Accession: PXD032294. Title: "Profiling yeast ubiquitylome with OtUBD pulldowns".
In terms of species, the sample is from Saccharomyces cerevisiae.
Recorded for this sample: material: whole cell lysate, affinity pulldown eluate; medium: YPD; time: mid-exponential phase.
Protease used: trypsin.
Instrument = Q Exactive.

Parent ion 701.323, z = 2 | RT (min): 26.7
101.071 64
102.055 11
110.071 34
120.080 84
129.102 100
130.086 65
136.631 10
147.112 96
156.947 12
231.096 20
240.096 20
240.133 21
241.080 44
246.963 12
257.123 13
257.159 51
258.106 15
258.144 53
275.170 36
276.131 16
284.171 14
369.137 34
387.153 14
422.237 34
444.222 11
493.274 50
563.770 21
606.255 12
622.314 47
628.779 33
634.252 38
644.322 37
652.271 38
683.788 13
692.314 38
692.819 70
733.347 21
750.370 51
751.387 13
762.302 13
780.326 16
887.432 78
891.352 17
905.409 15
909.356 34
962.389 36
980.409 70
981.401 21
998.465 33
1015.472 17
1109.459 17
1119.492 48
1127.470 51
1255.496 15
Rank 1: EEQQHQEAFQK
Certainty: 98%
Cleavages seen: 8 of 10
Protein match: Protein-lysine N-methyltransferase EFM5 (EFM5, P53200)
Location: 28-38
Matched peaks:
101.071 64 imm. Q
102.055 11 a1
110.071 34 imm. H
120.080 84 imm. F
129.102 100 y1-H2O
130.086 65 y1-NH3
136.631 10 ?
147.112 96 y1
156.947 12 ?
231.096 20 a2
240.096 20 internal EQ-H2O
240.133 21 ?
241.080 44 b2-H2O
246.963 12 ?
257.123 13 internal QQ
257.159 51 y2-H2O
258.106 15 internal EQ
258.144 53 y2-NH3
275.170 36 y2
276.131 16 internal FQ
284.171 14 ?
369.137 34 b3-H2O
387.153 14 b3
422.237 34 y3
444.222 11 y7++
493.274 50 y4
563.770 21 y9-NH3++
606.255 12 ?
622.314 47 y5
628.779 33 ?
634.252 38 b5-H2O
644.322 37 ?
652.271 38 b5
683.788 13 ?
692.314 38 precursor-H2O++
692.819 70 precursor-NH3++
733.347 21 y6-NH3
750.370 51 y6
751.387 13 ?
762.302 13 b6-H2O
780.326 16 b6
887.432 78 y7
891.352 17 b7-H2O
905.409 15 ?
909.356 34 b7
962.389 36 b8-H2O
980.409 70 b8
981.401 21 ?
998.465 33 y8-NH3
1015.472 17 ?
1109.459 17 b9-H2O
1119.492 48 ?
1127.470 51 b9
1255.496 15 ?